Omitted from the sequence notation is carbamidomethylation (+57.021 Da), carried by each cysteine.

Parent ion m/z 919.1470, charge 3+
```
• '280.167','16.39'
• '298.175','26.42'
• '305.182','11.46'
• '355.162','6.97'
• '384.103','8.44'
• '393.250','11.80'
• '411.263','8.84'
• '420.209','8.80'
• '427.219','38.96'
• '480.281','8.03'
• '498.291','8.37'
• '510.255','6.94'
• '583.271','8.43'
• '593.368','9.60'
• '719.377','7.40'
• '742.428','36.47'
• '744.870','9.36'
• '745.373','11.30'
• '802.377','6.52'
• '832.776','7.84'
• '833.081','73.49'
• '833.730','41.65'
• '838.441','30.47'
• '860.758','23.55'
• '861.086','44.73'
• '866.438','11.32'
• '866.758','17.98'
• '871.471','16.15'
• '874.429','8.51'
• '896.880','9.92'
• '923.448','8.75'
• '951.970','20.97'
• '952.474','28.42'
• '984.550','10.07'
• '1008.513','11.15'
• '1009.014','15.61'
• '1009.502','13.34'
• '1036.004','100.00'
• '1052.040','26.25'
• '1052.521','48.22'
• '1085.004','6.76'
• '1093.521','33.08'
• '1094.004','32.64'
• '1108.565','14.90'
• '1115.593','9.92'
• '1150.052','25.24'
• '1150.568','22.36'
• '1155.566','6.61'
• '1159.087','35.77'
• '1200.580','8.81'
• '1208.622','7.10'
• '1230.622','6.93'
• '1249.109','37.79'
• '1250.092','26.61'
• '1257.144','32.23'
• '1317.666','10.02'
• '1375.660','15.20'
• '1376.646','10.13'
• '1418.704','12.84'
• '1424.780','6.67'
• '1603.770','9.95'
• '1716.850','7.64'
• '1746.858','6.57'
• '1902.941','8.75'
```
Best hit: EIPVTISIGVAEQTSDMLEPTHFIK
Match probability: 0.99
Other possibilities: none
PTMs: none
Matched intensity: 36%
Cleavages seen: 16 of 24
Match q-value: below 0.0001
Protein match: diguanylate cyclase (MXAN_1525, Q1DC46)
Residues: 311-335
Peak annotations:
ion	m/z
y6	742.43
y21++	1159.09
y23++	1257.14
y23+++	838.44
y17++ isotope	952.47
PVT internal	298.18
y19++	1052.04
y21-NH3++	1150.57
y17++	951.97
PVT-H2O internal	280.17
y7	871.47
y18++ isotope	1009.01
y20++	1108.57
y12	1418.70
y18++	1008.51
y8	984.55
y11	1317.67
y9	1115.59
IPVT internal	411.26
y16++	923.45
y17	1902.94
PVTIS internal	498.29
y22++	1208.62
y10	1230.62
y15	1746.86

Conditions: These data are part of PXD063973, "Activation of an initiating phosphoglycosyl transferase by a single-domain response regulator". Species sampled: Myxococcus xanthus DK 1622. Enzyme: trypsin. Instrument and fragmentation method: Orbitrap Exploris 480, HCD.